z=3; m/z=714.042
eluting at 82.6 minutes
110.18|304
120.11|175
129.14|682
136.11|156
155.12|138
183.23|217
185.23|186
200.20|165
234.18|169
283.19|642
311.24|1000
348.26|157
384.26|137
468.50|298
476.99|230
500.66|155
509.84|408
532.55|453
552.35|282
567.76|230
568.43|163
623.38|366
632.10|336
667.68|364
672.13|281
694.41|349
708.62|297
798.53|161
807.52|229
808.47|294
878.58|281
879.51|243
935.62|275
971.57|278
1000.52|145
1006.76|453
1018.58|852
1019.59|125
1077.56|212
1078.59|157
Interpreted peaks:
234.18	y2 +SK
348.26	y3 +N
552.35	y5 +GF
623.38	y6 +A
694.41	y7 +A
807.52	y8 +L
878.58	y9 +A
1077.56	y11 +AQ
672.13	y13++ +HQ
509.84	y15+++ +AI
1006.76	y20++
200.20	b2 +KA
136.11	b3++ +A
384.26	b4 +I
798.53	b8
935.62	b9 +H
468.50	b9++
532.55	b10++ +Q
567.76	b11++ +A
632.10	b12++ +Q
667.68	b13++ +A
129.14	y1-H2O
183.23	b2-NH3
110.18	imm. H
120.11	imm. F
1078.59	y11 13C
Peptide: KAAIDDAIHQAQALAAGFNSK [confident, 99%]
Formula: C93H150N28O30; Share of listed intensity explained: 61%; Order not fixed by the main ion series: A7-I8, G17-F18, S20-K21

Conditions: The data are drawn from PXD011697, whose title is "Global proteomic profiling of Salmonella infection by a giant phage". The proteins were cleaved with trypsin. The mass spectrometer was Orbitrap Fusion Lumos. Fragments were measured at unit resolution, so match them within 0.5 m/z.